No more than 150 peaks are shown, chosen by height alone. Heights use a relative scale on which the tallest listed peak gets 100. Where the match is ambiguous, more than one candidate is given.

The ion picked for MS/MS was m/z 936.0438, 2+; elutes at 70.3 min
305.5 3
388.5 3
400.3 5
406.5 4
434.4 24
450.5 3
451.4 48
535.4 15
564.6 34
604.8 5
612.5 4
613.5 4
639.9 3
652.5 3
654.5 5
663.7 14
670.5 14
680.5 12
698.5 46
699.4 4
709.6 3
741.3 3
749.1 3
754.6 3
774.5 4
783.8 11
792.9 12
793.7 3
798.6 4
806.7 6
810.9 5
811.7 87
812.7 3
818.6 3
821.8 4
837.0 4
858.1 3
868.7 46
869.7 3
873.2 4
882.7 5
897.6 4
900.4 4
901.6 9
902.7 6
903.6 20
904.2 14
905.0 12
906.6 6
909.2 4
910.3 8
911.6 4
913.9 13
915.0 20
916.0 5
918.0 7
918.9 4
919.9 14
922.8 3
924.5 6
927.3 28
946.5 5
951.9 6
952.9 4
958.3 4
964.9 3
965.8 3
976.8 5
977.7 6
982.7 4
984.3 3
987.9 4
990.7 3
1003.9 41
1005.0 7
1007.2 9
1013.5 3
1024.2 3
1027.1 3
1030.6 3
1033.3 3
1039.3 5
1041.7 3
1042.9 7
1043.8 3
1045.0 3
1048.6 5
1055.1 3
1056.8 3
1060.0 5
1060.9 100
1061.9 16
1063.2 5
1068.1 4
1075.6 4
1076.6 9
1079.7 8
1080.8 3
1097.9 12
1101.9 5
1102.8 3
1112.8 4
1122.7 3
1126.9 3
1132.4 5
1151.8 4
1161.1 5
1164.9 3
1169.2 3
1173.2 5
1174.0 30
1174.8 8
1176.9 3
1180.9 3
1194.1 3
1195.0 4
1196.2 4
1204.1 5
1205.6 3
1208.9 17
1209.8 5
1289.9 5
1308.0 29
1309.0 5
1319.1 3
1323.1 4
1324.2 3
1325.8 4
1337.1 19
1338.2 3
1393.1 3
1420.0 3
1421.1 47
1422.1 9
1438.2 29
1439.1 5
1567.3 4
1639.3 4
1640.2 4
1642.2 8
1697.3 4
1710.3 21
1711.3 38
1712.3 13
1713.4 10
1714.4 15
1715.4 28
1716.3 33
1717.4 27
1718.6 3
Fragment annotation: y1 (451.4) | y2 (564.6) | y3 (663.7) | y4 (792.9) | y6 (1003.9) | y7 (1060.9) | y8 (1174.0) | y9 (1337.1) | y10 (1438.2) | b1 (434.4) | b2 (535.4) | b3 (698.5) | b4 (811.7) | b5 (868.7) | b6 (965.8) | b7 (1079.7) | b8 (1208.9) | b9 (1308.0) | b10 (1421.1) | y7-H2O (1042.9) | y9-H2O (1319.1) | y10-H2O (1420.0) | b3-H2O (680.5) | b9-H2O (1289.9) | a1 (406.5) | a3 (670.5) | a4 (783.8) | precursor-H2O++ (927.3) | b3 isotope (699.4) | b4 isotope (812.7) | b5 isotope (869.7) | y6 isotope (1005.0) | y7 isotope (1061.9) | b7 isotope (1080.8) | y8 isotope (1174.8) | b8 isotope (1209.8) | b9 isotope (1309.0) | y9 isotope (1338.2) | b10 isotope (1422.1) | y10 isotope (1439.1)
Suggested sequence: [TMTpro]-ETYLGPNEVLK[TMTpro], probability 0.99
Molecular formula: C73[13C]14H141N15[15N]4O25
Theoretical neutral mass: 1870.0697 Da
Mass error: +1.8 ppm
Explained intensity: 54%
Bond coverage: 10 of 10
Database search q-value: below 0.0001
From protein: Protein TASOR (TASOR, Q9UK61)
Stretches of unproven order: none

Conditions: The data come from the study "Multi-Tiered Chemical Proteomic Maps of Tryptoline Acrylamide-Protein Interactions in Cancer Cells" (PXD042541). The sample was obtained from Homo sapiens. The peptides result from digestion with trypsin. Fragmentation: CID. Expect fragment mass errors of up to 0.5 m/z.